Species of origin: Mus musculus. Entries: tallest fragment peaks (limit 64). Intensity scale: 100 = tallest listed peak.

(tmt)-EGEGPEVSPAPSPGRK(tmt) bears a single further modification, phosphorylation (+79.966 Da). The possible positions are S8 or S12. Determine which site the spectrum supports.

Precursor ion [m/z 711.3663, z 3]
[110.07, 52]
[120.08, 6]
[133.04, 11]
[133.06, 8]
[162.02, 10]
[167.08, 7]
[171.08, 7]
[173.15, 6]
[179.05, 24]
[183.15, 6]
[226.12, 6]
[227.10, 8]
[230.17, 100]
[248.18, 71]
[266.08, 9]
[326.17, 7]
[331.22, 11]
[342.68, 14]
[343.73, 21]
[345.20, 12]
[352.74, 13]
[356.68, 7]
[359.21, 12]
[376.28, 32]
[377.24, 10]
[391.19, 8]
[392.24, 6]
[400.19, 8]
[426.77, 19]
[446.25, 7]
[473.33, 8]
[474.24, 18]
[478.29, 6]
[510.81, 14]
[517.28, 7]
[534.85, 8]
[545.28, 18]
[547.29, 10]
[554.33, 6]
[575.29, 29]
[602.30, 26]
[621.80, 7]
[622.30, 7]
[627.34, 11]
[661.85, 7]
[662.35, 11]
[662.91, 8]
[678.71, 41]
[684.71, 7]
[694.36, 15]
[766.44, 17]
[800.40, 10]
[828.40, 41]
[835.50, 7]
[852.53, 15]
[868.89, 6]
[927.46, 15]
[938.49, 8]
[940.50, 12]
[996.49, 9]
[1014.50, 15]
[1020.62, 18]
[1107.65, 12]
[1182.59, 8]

The modification is located at S12, i.e. (tmt)-EGEGPEVSPAPS(ph)PGRK(tmt). There is a fit between b8 at 1014.50 and b10 at 1182.59 and S12, and none between b8 at 1014.50 and b10 at 1182.59 and S8.

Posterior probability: 0.99
Assigned peaks:
cleaved tag 230.17
parent-H3PO4+++ 678.71
b6 828.40
y1 376.28
b4 602.30
y4++ 343.73
y6-H3PO4++ 426.77
y8-H3PO4 1020.62
b3 545.28
y6-H3PO4 852.53
b8 1014.50
b7 927.46
y8-H3PO4++ 510.81
y9-H3PO4 1107.65
b1 359.21
a1 331.22
a6 800.40
b8-H2O 996.49
b10 1182.59
int. PEV 326.17
a3 517.28
y9-H3PO4++ 554.33